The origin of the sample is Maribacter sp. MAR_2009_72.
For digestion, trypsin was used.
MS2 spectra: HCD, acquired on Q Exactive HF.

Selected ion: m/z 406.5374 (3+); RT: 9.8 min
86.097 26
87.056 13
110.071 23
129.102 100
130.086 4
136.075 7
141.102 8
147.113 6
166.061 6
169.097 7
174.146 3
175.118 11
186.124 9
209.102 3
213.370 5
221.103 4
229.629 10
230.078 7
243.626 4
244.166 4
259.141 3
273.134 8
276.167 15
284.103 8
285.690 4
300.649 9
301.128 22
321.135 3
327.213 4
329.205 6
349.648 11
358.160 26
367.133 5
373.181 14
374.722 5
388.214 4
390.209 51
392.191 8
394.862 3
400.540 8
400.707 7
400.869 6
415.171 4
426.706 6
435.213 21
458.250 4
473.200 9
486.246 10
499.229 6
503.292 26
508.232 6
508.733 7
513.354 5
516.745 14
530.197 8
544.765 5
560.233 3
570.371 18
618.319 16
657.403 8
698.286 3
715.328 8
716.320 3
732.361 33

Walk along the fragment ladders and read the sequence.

Precursor m/z = 406.5374, charge = 3+, neutral mass = 1216.590 Da.

y series read C-terminus first; origin at water plus a proton (19.018):
y1 175.118: +156.100 = R
y2 276.167: +101.049 = T
y3 390.209: +114.042 = N
y4 503.292: +113.083 = L/I
y5 618.319: +115.027 = D
y6 732.361: +114.042 = N
Gap from the last y ion to MH+: 485.24 = a stretch that the mass alone does not identify

Take a proton (1.007) as the start and read the b series from the N-terminus:
b2 186.124: +185.117 = a gap, perhaps G + K
b4 486.246: +300.122 = a gap, perhaps H + Y, or N + W

That gives [185.117 Da][300.122 Da]NDLNTR; these steps do not settle the rest. Read L as L or I.

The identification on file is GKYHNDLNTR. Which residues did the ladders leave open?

185.117: GK, 185.116 by calculation
300.122: YH, 300.122 by calculation
Its calculated mass is 1216.595 Da, and the precursor gives 1216.590.

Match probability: 0.99
Peak assignments: 86.097 -> imm L/I; 87.056 -> imm N; 110.071 -> imm H; 136.075 -> imm Y; 169.097 -> b2-NH3; 175.118 -> y1; 186.124 -> b2; 230.078 -> internal ND; 243.626 -> b4^2; 259.141 -> y2-NH3; 273.134 -> internal YH-CO; 276.167 -> y2; 300.649 -> b5^2; 301.128 -> internal YH; 349.648 -> b6-NH3^2; 358.160 -> b6^2; 367.133 -> internal HND; 373.181 -> y3-NH3; 390.209 -> y3; 415.171 -> internal YHN; 426.706 -> y7-NH3^2; 435.213 -> y7^2; 458.250 -> a4; 486.246 -> b4; 503.292 -> y4; 508.232 -> y8-NH3^2; 508.733 -> y8-NH3^2 13C; 516.745 -> y8^2; 530.197 -> internal YHND; 618.319 -> y5; 698.286 -> b6-NH3; 732.361 -> y6